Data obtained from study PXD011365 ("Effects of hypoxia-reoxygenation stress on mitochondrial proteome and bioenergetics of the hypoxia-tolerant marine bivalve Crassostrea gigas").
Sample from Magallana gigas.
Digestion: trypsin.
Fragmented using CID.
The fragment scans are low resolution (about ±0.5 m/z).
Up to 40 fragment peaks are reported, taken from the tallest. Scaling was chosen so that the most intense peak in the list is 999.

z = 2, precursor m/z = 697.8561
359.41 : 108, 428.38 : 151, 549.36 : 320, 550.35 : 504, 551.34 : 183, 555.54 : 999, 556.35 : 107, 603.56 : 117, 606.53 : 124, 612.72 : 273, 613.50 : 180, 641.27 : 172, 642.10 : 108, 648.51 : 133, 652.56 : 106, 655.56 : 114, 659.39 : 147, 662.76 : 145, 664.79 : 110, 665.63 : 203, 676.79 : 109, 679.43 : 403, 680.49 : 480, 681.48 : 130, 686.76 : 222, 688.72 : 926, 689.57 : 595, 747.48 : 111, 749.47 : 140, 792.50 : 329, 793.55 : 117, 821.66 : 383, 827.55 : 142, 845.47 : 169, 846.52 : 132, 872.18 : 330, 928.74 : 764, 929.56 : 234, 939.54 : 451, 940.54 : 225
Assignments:
550.35	y4
679.43	y5 +E
792.50	y6 +L
939.54	y7 +F
555.54	y9(2+) +GL
845.47	b8
827.55	b8-18
428.38	a5
688.72	precursor-18(2+)
551.34	y4 isotope
793.55	y6 isotope
940.54	y7 isotope
Putative IDs:
  LGDGLFLESC(+57.02)RK, 99%
Theoretical neutral mass: 1393.7024 Da; Share of listed intensity explained: 43%; Bond coverage: 5 of 11; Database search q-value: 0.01; Measured neutral mass: 1393.698 Da